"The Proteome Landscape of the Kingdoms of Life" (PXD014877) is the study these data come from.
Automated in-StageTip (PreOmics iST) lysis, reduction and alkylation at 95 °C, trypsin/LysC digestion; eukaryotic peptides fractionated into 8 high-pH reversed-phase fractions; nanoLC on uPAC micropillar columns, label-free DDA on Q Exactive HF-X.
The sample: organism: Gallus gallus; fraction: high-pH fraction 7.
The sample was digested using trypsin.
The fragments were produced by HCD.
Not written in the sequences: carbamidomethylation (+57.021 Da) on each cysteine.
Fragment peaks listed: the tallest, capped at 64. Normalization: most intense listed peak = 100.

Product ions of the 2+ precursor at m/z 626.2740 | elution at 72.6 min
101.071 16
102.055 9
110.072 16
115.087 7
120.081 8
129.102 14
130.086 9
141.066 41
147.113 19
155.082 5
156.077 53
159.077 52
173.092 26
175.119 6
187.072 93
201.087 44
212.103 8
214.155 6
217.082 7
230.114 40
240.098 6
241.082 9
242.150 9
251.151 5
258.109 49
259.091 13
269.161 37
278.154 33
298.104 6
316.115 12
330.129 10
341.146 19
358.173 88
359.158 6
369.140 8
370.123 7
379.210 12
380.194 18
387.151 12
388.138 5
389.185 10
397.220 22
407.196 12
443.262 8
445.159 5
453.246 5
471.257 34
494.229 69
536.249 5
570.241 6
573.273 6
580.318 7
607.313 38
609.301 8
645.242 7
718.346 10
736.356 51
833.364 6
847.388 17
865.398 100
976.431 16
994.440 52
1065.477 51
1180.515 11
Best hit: ADAEEEISEMK
Est. probability: 99%
Monoisotopic mass: 1250.5336 Da
Mass error: -0.2 ppm
Matched intensity: 67%
Backbone bonds with an ion: 10 of 10
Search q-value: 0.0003
Protein's organism: Gallus gallus
Observed mass: 1250.533 Da
Fragment matches: 147.113 y1, 278.154 y2, 407.196 y3, 494.229 y4, 607.313 y5, 736.356 y6, 865.398 y7, 994.440 y8, 1065.477 y9, 1180.515 y10, 187.072 b2, 258.109 b3, 387.151 b4, 645.242 b6, 129.102 y1-H2O, 130.086 y1-NH3, 389.185 y3-H2O, 718.346 y6-H2O, 847.388 y7-H2O, 976.431 y8-H2O, 240.098 b3-H2O, 369.140 b4-H2O, 159.077 a2, 230.114 a3, 359.158 a4, 173.092 internal AE-CO, 201.087 internal AE, 217.082 internal SE, 241.082 internal EE-H2O, 259.091 internal EE, 298.104 internal DAE-H2O, 316.115 internal DAE, 330.129 internal AEE, 370.123 internal EEE-H2O, 388.138 internal EEE, 445.159 internal DAEE, 102.055 imm(E)